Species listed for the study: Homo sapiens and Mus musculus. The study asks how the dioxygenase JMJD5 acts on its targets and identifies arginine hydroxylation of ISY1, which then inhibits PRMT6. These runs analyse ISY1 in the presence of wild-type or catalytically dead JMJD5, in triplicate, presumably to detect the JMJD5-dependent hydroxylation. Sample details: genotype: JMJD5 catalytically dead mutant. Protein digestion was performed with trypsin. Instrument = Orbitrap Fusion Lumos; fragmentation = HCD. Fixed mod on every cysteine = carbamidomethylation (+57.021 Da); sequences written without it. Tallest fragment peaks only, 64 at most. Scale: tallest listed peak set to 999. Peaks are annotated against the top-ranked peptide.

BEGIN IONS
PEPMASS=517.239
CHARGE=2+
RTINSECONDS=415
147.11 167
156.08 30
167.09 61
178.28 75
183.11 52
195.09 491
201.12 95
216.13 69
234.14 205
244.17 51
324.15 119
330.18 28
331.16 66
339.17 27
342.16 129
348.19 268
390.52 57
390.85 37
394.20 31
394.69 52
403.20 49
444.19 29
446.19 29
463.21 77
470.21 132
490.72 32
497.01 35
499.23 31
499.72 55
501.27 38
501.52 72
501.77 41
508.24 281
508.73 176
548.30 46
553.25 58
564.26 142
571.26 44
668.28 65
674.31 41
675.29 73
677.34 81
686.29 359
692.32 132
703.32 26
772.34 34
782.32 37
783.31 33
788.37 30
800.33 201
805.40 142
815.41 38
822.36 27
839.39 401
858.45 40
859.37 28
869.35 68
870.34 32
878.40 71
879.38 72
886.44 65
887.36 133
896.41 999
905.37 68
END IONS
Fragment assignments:
| m/z | ion |
|---|---|
| 147.11 | y1 +K |
| 234.14 | y2 +S |
| 348.19 | y3 +N |
| 463.21 | y4 +D |
| 564.26 | y5 +T |
| 692.32 | y6 +Q |
| 839.39 | y7 +F |
| 896.41 | y8 +G |
| 195.09 | b2 +HG |
| 342.16 | b3 +F |
| 470.21 | b4 +Q |
| 571.26 | b5 +T |
| 686.29 | b6 +D |
| 800.33 | b7 +N |
| 887.36 | b8 +S |
| 444.19 | b8++ |
| 216.13 | y2-H2O |
| 330.18 | y3-H2O |
| 331.16 | y3-NH3 |
| 446.19 | y4-NH3 |
| 674.31 | y6-H2O |
| 675.29 | y6-NH3 |
| 822.36 | y7-NH3 |
| 878.40 | y8-H2O |
| 879.38 | y8-NH3 |
| 324.15 | b3-H2O |
| 553.25 | b5-H2O |
| 668.28 | b6-H2O |
| 782.32 | b7-H2O |
| 783.31 | b7-NH3 |
| 869.35 | b8-H2O |
| 870.34 | b8-NH3 |
| 167.09 | a2 |
| 772.34 | a7 |
| 859.37 | a8 |
| 508.24 | prec-H2O++ |
| 508.73 | prec-NH3++ |
First choice: HGFQTDNSK, almost certain
Modified residues: none; Molecular formula: C43H64N14O16; Cleavages seen: 8 of 8; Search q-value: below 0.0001; Source protein: Tyrosine-protein phosphatase non-receptor type 13 (PTPN13, Q12923); Position in protein: 844-852; Species: Homo sapiens; Observed mass: 1032.463 Da